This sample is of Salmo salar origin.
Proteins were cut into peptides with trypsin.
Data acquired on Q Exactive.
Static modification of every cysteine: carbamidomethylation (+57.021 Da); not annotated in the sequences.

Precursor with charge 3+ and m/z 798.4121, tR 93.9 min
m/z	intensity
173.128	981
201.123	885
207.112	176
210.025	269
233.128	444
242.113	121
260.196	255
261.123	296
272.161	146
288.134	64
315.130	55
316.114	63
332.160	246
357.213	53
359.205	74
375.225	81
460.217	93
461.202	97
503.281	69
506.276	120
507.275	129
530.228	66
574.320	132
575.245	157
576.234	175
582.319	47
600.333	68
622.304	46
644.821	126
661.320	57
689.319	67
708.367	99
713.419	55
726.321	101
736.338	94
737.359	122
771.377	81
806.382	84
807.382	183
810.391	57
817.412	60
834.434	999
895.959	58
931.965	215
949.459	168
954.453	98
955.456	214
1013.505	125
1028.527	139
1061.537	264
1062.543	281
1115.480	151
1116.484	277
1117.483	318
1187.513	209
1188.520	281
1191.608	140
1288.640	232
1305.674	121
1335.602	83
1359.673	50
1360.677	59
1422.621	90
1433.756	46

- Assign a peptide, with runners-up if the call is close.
  SLAPYAEDLKDKLDPYAQDLK
Conf.: 0.99

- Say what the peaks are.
  173.128,a2
201.123,b2
233.128,internal PY-CO
260.196,y2
261.123,internal PY
272.161,b3
315.130,internal AQD
316.114,internal AED
332.160,internal APY
357.213,y3-H2O
375.225,y3
460.217,internal PYAQ
461.202,internal PYAE
503.281,y4
574.320,y5
575.245,internal PYAQD
576.234,internal PYAED
644.821,y11-NH3^2
817.412,y7-NH3
834.434,y7
895.959,y15^2
949.459,y8
1061.537,y18^2
1062.543,y9
1288.640,y11-NH3
1305.674,y11
1433.756,y12